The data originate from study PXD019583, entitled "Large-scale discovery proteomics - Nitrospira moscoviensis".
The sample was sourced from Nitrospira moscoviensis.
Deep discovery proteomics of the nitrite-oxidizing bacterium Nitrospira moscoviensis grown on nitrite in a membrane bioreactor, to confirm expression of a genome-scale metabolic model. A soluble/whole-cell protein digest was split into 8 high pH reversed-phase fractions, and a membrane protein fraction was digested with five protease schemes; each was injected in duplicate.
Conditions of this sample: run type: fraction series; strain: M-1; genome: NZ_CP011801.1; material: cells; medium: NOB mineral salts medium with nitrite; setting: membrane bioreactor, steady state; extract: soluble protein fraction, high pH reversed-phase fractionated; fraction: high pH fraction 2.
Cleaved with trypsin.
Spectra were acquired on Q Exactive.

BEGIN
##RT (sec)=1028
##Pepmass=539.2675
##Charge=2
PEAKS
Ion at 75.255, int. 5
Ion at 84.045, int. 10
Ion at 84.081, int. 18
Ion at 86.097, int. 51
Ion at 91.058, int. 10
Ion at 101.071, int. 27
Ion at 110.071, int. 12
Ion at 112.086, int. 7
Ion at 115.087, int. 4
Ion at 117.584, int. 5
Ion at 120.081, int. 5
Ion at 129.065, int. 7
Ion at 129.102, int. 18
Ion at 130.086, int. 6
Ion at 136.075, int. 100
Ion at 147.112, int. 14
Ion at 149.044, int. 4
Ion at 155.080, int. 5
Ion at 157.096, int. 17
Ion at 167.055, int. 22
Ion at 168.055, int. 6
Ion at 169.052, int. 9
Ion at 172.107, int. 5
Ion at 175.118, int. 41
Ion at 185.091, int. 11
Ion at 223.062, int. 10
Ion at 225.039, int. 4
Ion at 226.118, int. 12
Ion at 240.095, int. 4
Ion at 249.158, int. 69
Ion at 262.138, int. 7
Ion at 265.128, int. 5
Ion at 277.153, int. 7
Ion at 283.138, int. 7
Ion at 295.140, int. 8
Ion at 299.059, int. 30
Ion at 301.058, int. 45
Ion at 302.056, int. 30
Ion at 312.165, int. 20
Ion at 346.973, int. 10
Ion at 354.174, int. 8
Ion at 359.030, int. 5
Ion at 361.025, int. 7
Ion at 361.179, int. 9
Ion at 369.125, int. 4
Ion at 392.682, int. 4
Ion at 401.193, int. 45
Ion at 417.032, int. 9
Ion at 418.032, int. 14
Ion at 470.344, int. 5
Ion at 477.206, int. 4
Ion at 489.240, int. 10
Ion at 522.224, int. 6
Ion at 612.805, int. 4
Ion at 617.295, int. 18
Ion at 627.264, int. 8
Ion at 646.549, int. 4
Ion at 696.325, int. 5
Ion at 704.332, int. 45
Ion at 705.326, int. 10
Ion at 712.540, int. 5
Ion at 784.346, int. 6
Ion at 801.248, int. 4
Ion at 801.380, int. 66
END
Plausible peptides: {"YLPSQQADR": "99%"}
PTMs: none
Monoisotopic mass: 1076.5251 Da
Precursor error: -4.3 ppm
Matched intensity: 56%
From protein: 3-oxoacyl-[acyl-carrier-protein] synthase 2 (fabF, A0A0K2GCE9)
Location: 64-72
Measured neutral mass: 1076.520 Da
Marked peaks: 84.05 -> imm Q-NH3, 86.10 -> imm L/I, 101.07 -> imm Q, 112.09 -> imm R-NH3, 136.08 -> imm Y, 157.10 -> internal PS-CO, 175.12 -> y1, 185.09 -> internal PS, 249.16 -> a2, 277.15 -> b2, 361.18 -> y3, 392.68 -> y7-NH3 2+, 401.19 -> y7 2+, 489.24 -> y4, 617.30 -> y5, 627.26 -> internal PSQQAD, 704.33 -> y6, 784.35 -> y7-NH3, 801.38 -> y7